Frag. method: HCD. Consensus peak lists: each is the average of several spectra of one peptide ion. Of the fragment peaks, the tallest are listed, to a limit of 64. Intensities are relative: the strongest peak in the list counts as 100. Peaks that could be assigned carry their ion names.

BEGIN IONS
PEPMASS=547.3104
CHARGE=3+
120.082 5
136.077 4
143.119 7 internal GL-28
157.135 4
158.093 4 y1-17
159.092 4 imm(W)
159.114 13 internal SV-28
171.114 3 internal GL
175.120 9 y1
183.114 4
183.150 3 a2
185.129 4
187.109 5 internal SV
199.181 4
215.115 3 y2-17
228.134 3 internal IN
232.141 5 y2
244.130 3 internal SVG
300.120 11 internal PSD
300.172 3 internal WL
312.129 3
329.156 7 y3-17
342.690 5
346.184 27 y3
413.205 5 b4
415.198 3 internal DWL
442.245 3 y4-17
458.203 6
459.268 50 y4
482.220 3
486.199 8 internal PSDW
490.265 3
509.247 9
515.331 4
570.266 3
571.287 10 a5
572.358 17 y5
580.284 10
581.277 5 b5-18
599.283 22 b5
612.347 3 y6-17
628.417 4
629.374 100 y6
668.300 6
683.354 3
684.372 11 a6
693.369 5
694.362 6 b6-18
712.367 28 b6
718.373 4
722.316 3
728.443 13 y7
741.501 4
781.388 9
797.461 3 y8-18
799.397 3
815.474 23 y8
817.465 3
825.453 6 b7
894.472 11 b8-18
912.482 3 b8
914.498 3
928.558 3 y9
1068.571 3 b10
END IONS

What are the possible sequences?
LPSDWLLSVGLINGR (prob. 0.99)

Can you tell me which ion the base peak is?
m/z: 629.374 | Ion: y6 | Description: the last 6 residues (GLINGR), charge 1+

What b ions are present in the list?
b4, b5, b6, b7, b8 and b10.

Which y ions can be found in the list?
y1, y2, y3, y4, y5, y6, y7, y8 and y9.

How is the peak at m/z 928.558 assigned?
The identity of the m/z 928.558 peak is y9: the last 9 residues (LSVGLINGR), charge 1+.